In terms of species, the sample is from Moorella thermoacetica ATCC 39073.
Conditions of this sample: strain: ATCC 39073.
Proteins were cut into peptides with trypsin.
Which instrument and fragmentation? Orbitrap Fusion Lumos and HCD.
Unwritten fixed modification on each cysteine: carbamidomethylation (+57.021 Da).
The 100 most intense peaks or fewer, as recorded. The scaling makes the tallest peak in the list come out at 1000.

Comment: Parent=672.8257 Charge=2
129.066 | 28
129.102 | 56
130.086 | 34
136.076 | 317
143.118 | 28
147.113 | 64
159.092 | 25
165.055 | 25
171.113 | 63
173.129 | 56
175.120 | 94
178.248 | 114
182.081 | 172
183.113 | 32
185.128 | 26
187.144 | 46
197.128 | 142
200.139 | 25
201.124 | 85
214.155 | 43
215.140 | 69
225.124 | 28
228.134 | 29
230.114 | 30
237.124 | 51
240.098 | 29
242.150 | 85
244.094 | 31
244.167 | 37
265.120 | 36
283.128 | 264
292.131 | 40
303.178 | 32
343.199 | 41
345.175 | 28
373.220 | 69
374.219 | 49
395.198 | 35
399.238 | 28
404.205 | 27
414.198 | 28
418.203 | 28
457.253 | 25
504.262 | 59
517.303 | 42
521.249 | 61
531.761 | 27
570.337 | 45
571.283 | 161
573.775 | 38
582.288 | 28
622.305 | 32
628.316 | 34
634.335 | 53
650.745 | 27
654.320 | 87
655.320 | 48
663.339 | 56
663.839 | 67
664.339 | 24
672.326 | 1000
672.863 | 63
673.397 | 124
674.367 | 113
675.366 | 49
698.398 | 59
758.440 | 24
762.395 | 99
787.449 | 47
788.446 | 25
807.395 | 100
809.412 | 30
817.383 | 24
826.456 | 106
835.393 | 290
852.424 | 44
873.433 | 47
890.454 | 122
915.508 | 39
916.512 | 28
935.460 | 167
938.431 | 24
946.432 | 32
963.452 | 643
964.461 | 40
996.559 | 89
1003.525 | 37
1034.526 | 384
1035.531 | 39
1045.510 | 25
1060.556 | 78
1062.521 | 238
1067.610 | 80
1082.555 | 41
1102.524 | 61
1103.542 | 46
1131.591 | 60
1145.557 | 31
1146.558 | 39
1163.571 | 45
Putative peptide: RLEGDTYQVTY (almost certain)
Calculated monoisotopic mass: 1343.6357 Da; Bonds covered: 6 of 10; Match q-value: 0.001; Measured neutral mass: 1343.637 Da
Peak annotations: 963.452 (b(8)), 1034.526 (a(9)), 136.076 (imm(Y)), 835.393 (b(7)), 283.128 (y(2)), 1062.521 (b(9)), 182.081 (y(1)), 935.460 (a(8)), 571.283 (b(5)), 807.395 (a(7)), 654.320 (b(6)-H2O), 655.320 (b(6)-H2O 13C), 1163.571 (b(10)), 964.461 (b(8) 13C), 1035.531 (a(9) 13C), 1146.558 (b(10)-H2O 13C), 573.775 (b(10)-NH3^2), 265.120 (y(2)-H2O), 1145.557 (b(10)-H2O), 418.203 (b(7)^2), 399.238 (b(3)), 582.288 (b(10)^2), 531.761 (b(9)^2), 817.383 (b(7)-H2O)